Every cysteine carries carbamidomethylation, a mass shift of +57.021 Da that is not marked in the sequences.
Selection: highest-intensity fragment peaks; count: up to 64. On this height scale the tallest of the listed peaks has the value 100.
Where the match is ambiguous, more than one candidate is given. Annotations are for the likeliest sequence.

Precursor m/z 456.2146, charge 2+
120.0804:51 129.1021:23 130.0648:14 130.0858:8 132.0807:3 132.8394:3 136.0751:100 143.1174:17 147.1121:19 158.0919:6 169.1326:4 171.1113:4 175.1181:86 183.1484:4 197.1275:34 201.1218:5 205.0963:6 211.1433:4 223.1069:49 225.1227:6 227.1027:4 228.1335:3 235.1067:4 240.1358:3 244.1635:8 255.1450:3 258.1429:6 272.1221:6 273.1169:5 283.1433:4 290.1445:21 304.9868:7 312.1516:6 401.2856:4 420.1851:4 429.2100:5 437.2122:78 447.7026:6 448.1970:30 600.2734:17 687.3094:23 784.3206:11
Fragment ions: {"y1": 175.1181, "y2": 290.1445, "y3": 437.2122, "y4": 600.2734, "y5": 687.3094, "b2": 225.1227, "b3": 312.1516, "y1-NH3": 158.0919, "y2-NH3": 273.1169, "y3-NH3": 420.1851, "a2": 197.1275, "p-NH3(2+)": 447.7026, "int(LS)": 201.1218, "F immonium": 120.0804, "Y immonium": 136.0751}
Peptide candidates:
#1 [Gln->pyro-Glu]-QLSYFDR [0.99]
PTMs: cyclisation to pyroglutamate on the N-terminus | Calculated monoisotopic mass: 910.4185 Da | Error: -4.2 ppm | Share of listed intensity explained: 64% | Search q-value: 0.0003 | Precursor neutral mass: 910.415 Da

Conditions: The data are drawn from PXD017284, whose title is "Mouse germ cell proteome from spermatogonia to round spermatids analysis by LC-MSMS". Derived from Mus musculus. Sample details: material: male germ cells; fraction: fraction 2. The protein sample was treated with trypsin for digestion. The spectra come from Q Exactive HF, and fragmentation was by HCD.